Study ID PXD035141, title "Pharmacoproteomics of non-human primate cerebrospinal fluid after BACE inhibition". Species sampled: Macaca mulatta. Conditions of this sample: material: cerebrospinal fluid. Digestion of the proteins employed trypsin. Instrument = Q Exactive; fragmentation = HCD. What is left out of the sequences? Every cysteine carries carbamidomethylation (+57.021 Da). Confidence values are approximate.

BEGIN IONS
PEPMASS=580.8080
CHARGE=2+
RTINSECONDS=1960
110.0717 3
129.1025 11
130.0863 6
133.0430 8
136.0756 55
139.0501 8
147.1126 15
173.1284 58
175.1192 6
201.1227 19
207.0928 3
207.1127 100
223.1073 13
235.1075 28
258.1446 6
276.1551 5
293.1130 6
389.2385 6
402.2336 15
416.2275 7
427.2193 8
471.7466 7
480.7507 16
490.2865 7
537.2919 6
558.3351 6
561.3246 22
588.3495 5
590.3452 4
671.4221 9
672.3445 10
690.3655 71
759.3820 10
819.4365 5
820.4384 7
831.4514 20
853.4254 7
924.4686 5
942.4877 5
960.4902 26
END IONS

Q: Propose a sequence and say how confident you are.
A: SLECLRPGTK (confidence 0.99)

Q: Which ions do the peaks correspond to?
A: [(129.10, "y1-H2O"), (130.09, "y1-NH3"), (133.04, "C(cam) immonium"), (147.11, "y1"), (173.13, "a2"), (201.12, "b2"), (402.23, "y4"), (416.23, "y7 2+"), (471.75, "y8-H2O 2+"), (480.75, "y8 2+"), (537.29, "y9 2+"), (558.34, "y5"), (671.42, "y6"), (759.38, "b6"), (831.45, "y7"), (942.49, "y8-H2O"), (960.49, "y8")]

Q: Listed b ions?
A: b2 and b6.